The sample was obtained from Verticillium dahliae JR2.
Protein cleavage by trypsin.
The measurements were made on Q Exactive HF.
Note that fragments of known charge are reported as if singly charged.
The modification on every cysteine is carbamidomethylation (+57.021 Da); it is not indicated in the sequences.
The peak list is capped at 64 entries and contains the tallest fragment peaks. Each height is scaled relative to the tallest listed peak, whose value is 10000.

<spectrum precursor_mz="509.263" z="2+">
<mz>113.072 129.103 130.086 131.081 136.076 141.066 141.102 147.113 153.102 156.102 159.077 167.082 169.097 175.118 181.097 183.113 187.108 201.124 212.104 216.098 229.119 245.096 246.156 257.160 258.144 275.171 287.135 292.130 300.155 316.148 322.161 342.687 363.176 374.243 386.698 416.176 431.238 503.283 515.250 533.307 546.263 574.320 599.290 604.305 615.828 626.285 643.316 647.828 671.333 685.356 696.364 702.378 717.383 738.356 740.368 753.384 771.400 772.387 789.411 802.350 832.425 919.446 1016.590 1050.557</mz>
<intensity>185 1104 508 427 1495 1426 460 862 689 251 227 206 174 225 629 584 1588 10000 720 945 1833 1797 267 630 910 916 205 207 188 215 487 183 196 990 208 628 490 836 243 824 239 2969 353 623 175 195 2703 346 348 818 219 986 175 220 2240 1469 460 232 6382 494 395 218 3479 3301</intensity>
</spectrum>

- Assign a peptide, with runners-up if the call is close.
  #1 DLSQAEVQK (prob. 99%)

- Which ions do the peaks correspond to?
  129.103 = y1-H2O, 130.086 = y1-NH3, 147.113 = y1, 201.124 = a2, 216.098 = SQ internal, 229.119 = b2, 257.160 = y2-H2O, 258.144 = y2-NH3, 275.171 = y2, 287.135 = SQA internal, 300.155 = AEV internal, 316.148 = b3, 342.687 = y6-H2O++, 374.243 = y3, 386.698 = y7-NH3++, 416.176 = SQAE internal, 503.283 = y4, 515.250 = b5, 574.320 = y5, 626.285 = b6-H2O, 685.356 = y6-NH3, 702.378 = y6, 771.400 = y7-H2O, 772.387 = y7-NH3, 789.411 = y7

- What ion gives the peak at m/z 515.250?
  m/z 515.250 is identified as b5, representing the first 5 residues (DLSQA), charge 1+.

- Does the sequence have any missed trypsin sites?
  None were missed.